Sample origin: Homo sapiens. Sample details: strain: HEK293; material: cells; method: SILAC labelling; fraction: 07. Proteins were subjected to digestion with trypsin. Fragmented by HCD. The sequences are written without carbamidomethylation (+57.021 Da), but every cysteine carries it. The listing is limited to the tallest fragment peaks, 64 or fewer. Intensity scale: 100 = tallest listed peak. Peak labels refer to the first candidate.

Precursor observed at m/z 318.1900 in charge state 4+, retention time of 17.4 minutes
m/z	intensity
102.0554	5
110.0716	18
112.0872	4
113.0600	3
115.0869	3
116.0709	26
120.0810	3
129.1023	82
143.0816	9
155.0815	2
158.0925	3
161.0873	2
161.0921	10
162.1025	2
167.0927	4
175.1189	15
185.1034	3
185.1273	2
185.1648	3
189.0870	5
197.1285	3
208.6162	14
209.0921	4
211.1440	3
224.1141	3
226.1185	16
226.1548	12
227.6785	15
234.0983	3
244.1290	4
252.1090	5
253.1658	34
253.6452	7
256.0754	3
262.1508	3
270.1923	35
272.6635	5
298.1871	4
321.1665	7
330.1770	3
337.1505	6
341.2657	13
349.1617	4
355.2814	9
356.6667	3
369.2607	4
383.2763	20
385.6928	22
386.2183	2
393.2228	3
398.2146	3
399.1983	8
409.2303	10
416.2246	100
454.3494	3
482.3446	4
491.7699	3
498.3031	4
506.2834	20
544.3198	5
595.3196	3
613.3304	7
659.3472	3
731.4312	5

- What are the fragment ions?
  {"y1 +R": 175.1189, "y2 +S": 262.1508, "y4 +PG": 416.2246, "y4++": 208.6162, "y5 +K": 544.3198, "y5++": 272.6635, "y6 +D": 659.3472, "y6++": 330.1770, "y10+++": 386.2183, "b2 +IR": 270.1923, "b3 +L": 383.2763, "b4 +V": 482.3446, "y1-NH3": 158.0925, "y4-H2O": 398.2146, "y4-NH3": 399.1983, "y7-H2O++": 385.6928, "y9-H2O++": 491.7699, "b2-NH3": 253.1658, "a3": 355.2814, "a4": 454.3494, "internal-PG": 155.0815, "internal-KP": 226.1548, "internal-DK": 244.1290, "internal-RLV": 369.2607, "internal-RLVE": 498.3031, "imm E": 102.0554, "imm R-NH3": 112.0872}

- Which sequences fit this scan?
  {"IRLVEDKPGSR": 0.99}

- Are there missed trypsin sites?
  The enzyme failed to cut after R2, giving a count of 1.

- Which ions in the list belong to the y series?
  y1, y2, y4, y5, y6 and y10.